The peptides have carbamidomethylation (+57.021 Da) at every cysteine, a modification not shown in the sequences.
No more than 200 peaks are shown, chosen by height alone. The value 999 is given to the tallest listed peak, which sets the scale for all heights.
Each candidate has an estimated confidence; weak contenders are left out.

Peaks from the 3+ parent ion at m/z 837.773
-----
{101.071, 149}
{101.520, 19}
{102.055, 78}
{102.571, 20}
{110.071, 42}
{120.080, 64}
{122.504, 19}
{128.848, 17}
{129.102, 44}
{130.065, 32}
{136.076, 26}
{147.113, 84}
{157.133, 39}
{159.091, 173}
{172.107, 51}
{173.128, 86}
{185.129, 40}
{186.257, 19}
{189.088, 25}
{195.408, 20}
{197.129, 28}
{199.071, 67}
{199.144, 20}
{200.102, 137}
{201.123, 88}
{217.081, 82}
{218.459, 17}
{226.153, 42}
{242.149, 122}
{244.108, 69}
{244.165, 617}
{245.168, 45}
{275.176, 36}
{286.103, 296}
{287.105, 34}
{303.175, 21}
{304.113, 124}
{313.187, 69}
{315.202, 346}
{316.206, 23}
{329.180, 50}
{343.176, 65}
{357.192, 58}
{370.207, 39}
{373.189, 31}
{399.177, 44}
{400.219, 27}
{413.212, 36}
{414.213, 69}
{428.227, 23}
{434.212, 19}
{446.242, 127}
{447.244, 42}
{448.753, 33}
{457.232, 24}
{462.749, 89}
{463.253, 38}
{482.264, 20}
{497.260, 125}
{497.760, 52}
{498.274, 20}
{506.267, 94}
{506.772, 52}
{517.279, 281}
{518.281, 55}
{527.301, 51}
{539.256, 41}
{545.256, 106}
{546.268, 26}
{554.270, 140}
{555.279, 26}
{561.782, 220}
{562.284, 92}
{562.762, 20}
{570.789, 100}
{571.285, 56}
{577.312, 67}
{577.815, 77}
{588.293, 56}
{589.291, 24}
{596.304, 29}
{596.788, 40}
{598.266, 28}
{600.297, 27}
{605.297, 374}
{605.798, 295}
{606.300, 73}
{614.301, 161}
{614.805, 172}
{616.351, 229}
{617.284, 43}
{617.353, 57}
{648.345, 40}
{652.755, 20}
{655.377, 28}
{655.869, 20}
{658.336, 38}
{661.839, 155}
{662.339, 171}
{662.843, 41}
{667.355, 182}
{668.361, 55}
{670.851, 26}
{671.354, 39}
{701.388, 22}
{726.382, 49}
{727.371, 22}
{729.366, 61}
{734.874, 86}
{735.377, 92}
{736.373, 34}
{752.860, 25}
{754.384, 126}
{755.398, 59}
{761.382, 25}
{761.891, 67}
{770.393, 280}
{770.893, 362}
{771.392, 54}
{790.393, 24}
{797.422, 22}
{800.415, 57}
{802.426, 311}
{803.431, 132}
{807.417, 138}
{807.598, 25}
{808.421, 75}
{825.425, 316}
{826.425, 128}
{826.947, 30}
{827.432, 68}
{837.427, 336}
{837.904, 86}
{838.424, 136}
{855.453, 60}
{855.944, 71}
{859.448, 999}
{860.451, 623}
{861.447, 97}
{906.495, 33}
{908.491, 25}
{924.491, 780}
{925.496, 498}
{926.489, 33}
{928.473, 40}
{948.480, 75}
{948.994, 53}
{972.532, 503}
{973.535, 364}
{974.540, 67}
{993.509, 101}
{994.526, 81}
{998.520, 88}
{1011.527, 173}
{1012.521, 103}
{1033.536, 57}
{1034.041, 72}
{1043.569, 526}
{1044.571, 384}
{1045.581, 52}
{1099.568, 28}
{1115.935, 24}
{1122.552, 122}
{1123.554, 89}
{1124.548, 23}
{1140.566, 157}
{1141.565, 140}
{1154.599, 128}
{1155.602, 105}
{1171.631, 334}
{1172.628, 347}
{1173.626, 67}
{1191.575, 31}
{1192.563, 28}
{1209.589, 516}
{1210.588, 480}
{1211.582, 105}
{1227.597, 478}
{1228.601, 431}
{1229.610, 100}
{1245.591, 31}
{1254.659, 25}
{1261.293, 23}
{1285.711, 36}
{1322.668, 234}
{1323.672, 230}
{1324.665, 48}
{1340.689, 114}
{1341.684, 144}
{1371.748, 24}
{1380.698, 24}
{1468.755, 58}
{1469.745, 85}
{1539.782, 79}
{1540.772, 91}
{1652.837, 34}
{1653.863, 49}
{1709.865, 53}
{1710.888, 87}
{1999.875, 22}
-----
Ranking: {"(ac)-LFNHLSAVSESIQALGWVAMAPK": 0.99}
Modifications: acetylation on the N-terminus
Elemental formula: C115H179N29O32S
Bonds covered: 19 of 22
Protein: Adenylyl cyclase-associated protein 1 (CAP1, Q01518)
Taxon: Homo sapiens
Observed mass: 2510.297 Da
Order not shown by the fragments: L1-H4
Fragment matches: [(101.07, "Q immonium"), (102.06, "E immonium"), (110.07, "H immonium"), (120.08, "F immonium"), (129.10, "y(1)-18"), (147.11, "y(1)"), (157.13, "int(AL-28)"), (159.09, "W immonium"), (172.11, "int(QA-28)"), (173.13, "int(LS-28)"), (185.13, "int(AL)"), (189.09, "int(SE-28)"), (199.07, "int(SE-18)"), (200.10, "int(QA)"), (201.12, "int(LS)"), (217.08, "int(SE)"), (226.15, "y(2)-18"), (242.15, "int(IQ)"), (244.11, "int(GW)"), (244.17, "y(2)"), (245.17, "y(2) M+1"), (275.18, "a(2)"), (286.10, "int(SES-18)"), (287.11, "int(SES-18) M+1"), (304.11, "int(SES)"), (313.19, "int(IQA)"), (315.20, "y(3)"), (316.21, "y(3) M+1"), (329.18, "int(SIQ)"), (343.18, "int(GWV)"), (357.19, "int(LGW)"), (370.21, "int(QALG)"), (373.19, "int(VAMA)"), (399.18, "int(FNH)"), (400.22, "int(SIQA)"), (413.21, "b(7)^2"), (414.21, "int(GWVA)"), (428.23, "int(ALGW)"), (446.24, "y(4)"), (447.24, "y(4) M+1"), (462.75, "b(8)^2"), (463.25, "b(8)^2 M+1"), (497.26, "b(9)-18^2"), (497.76, "b(9)-18^2 M+1"), (506.27, "b(9)^2"), (506.77, "b(9)^2 M+1"), (517.28, "y(5)"), (518.28, "y(5) M+1"), (554.27, "b(4)"), (561.78, "b(10)-18^2"), (562.28, "b(10)-18^2 M+1"), (570.79, "b(10)^2"), (605.30, "b(11)-18^2"), (605.80, "b(11)-18^2 M+1"), (606.30, "b(11)-18^2 M+2"), (614.30, "b(11)^2"), (614.81, "b(11)^2 M+1"), (616.35, "y(6)"), (617.35, "y(6) M+1"), (661.84, "b(12)-18^2"), (662.34, "b(12)-17^2"), (662.84, "b(12)-17^2 M+1"), (667.36, "b(5)"), (668.36, "b(5) M+1"), (670.85, "b(12)^2"), (671.35, "b(12)^2 M+1"), (734.87, "b(13)^2"), (735.38, "b(13)^2 M+1"), (754.38, "b(6)"), (761.38, "b(14)-18^2"), (770.39, "b(14)^2"), (770.89, "b(14)^2 M+1"), (771.39, "b(14)^2 M+2"), (802.43, "y(7)"), (803.43, "y(7) M+1"), (807.42, "b(7)-18"), (808.42, "b(7)-18 M+1"), (825.43, "b(7)"), (826.43, "b(7) M+1"), (827.43, "b(7) M+2"), (855.45, "b(16)^2"), (859.45, "y(8)"), (860.45, "y(8) M+1"), (861.45, "y(8) M+2"), (924.49, "b(8)"), (925.50, "b(8) M+1"), (948.48, "b(17)^2"), (972.53, "y(9)"), (973.54, "y(9) M+1"), (974.54, "y(9) M+2"), (993.51, "b(9)-18"), (1011.53, "b(9)"), (1012.52, "b(9) M+1"), (1033.54, "b(19)^2"), (1034.04, "b(19)^2 M+1"), (1043.57, "y(10)"), (1044.57, "y(10) M+1"), (1045.58, "y(10) M+2"), (1122.55, "b(10)-18"), (1123.55, "b(10)-18 M+1"), (1124.55, "b(10)-18 M+2"), (1140.57, "b(10)"), (1141.57, "b(10) M+1"), (1154.60, "y(11)-17"), (1155.60, "y(11)-17 M+1"), (1171.63, "y(11)"), (1172.63, "y(11) M+1"), (1173.63, "y(11) M+2"), (1209.59, "b(11)-18"), (1210.59, "b(11)-18 M+1"), (1211.58, "b(11)-18 M+2"), (1227.60, "b(11)"), (1228.60, "b(11) M+1"), (1229.61, "b(11) M+2"), (1322.67, "b(12)-18"), (1323.67, "b(12)-18 M+1"), (1324.67, "b(12)-18 M+2"), (1340.69, "b(12)"), (1341.68, "b(12) M+1"), (1371.75, "y(13)"), (1468.76, "b(13)"), (1539.78, "b(14)"), (1540.77, "b(14) M+1"), (1709.87, "b(16)")]

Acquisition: Species: Homo sapiens. The protease used was trypsin. MS/MS fragmentation: HCD.